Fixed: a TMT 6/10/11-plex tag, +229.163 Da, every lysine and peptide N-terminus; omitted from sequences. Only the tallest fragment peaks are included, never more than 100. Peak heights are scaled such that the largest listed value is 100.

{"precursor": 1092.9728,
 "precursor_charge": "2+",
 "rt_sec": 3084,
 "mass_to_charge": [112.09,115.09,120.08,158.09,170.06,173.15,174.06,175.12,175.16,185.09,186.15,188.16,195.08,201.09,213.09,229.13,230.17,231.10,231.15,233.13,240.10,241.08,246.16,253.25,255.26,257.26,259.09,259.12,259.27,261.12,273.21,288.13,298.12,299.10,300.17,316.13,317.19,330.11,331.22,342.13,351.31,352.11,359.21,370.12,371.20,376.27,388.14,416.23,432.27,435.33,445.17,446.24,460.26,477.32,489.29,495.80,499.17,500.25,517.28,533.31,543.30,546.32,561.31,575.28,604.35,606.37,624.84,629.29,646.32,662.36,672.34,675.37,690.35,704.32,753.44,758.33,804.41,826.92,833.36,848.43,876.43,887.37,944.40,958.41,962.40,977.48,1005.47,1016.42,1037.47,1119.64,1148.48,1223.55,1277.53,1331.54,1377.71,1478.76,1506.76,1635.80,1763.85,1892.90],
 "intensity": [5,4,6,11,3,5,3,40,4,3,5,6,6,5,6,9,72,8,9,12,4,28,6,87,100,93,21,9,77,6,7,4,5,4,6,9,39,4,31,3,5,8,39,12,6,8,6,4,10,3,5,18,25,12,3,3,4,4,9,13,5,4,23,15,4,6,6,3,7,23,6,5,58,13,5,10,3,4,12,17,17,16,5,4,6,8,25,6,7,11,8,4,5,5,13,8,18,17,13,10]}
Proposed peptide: ETTEWEW(diox)EEEEEAAR, 50% / ETTEW(diox)EWEEEEEAAR, 35% / anything else, 15%
Protein match: Cupin type-1 domain-containing protein (KIW84_024656, A0A9D5BCZ9); Residues: 778-792
Annotation for the leading candidate: 230.17 (intact tag); 690.35 (b4); 175.12 (y1); 317.19 (y3); 359.21 (b1); 331.22 (a1); 1005.47 (b6); 460.26 (b2); 561.31 (b3); 662.36 (a4); 446.24 (y4); 848.43 (a5); 876.43 (b5); 575.28 (y5); 533.31 (a3); 704.32 (y6); 370.12 (int EEE-H2O); 833.36 (y7); 158.09 (y1-NH3); 432.27 (a2); 229.13 (y2-NH3); 977.48 (a6); 388.14 (int EEE); 962.40 (y8); 300.17 (y3-NH3); 246.16 (y2); 672.34 (b4-H2O); 543.30 (b3-H2O); 944.40 (y8-H2O); 112.09 (R-NH3 immonium); 445.17 (int EWE); 1223.55 (b7)

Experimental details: The biological material was derived from Lathyrus oleraceus subsp. oleraceus. Conditions of this sample: material: seed protein isolate. The protease used was trypsin. The measurements were made on Q Exactive.